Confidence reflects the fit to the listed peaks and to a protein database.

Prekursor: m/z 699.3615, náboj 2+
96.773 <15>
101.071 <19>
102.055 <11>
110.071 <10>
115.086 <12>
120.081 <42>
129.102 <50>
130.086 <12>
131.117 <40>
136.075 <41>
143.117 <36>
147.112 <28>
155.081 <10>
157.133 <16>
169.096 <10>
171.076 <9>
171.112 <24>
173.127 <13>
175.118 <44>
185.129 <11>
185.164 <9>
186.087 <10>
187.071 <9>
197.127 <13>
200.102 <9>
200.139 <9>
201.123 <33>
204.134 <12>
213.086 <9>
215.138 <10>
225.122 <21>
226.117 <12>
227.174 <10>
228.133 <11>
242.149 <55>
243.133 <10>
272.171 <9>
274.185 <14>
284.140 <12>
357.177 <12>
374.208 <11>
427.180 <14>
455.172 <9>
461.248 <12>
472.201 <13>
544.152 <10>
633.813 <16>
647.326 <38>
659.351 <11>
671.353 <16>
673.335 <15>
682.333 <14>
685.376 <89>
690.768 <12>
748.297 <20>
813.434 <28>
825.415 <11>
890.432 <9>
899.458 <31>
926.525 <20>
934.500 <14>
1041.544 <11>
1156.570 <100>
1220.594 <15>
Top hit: IQN[Deamidated]DIQPWQVR (0.50); or LQN[Deamidated]DIQPWQVR (0.50)
Fragment assignments, assuming the first: 175.118 is y1, 274.185 is y2, 685.376 is y5, 813.434 is y6, 926.525 is y7, 1041.544 is y8, 1156.570 is y9, 242.149 is b2, 357.177 is b3, 472.201 is b4, 633.813 is y10-H2O++, 225.122 is b2-NH3, 455.172 is b4-NH3, 101.071 is imm Q

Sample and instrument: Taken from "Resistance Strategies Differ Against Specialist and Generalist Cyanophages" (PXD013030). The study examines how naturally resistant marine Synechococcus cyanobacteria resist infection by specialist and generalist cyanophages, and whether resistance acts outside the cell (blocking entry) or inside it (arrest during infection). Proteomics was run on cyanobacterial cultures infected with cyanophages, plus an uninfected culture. Proteins were digested with trypsin. The spectra come from Q Exactive, and fragmentation was by HCD.